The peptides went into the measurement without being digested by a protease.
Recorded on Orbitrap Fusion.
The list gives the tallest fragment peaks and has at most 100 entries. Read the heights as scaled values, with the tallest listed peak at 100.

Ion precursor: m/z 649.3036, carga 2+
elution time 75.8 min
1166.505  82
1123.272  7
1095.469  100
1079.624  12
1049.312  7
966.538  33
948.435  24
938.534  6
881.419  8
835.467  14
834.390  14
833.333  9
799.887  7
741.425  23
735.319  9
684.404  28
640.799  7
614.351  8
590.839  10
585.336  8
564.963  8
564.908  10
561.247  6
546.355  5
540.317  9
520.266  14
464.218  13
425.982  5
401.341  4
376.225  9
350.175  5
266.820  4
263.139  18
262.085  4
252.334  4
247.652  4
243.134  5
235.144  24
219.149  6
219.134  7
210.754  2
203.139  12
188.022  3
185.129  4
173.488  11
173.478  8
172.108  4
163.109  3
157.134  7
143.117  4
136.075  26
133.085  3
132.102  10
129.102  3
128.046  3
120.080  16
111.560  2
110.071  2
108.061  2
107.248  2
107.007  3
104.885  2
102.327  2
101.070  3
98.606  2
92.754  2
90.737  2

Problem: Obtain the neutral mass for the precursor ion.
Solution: Multiplying (m/z − 1.00728) by 2 gives a neutral mass of 1296.593 Da.

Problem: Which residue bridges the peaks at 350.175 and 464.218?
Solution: Here the gap is 114.043, a match for asparagine (N) with its residue mass of 114.043.

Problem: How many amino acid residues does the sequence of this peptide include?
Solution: Peptide length = 11 residues.

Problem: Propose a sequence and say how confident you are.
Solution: YVIEDDVNM[Oxidation]AI, confident

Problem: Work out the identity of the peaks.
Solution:
- b9, 1095.469
- b10, 1166.505
- immonium Y, 136.075
- a2, 235.144
- b8, 948.435
- b2, 263.139
- b7, 834.390
- y4, 464.218
- y2, 203.139
- y1, 132.102
- b3, 376.225
- b6, 735.319
- internal-IE, 243.134
- y3, 350.175
- y2-H2O, 185.129
- internal-NM[Oxidation], 262.085

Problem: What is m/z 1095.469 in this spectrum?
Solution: You are looking at b9 at m/z 1095.469, which corresponds to the first 9 residues (YVIEDDVNM), charge 1+.

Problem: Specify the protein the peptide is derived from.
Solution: DNA replication licensing factor MCM2 (MCM2, P49736), residues 785 to 795.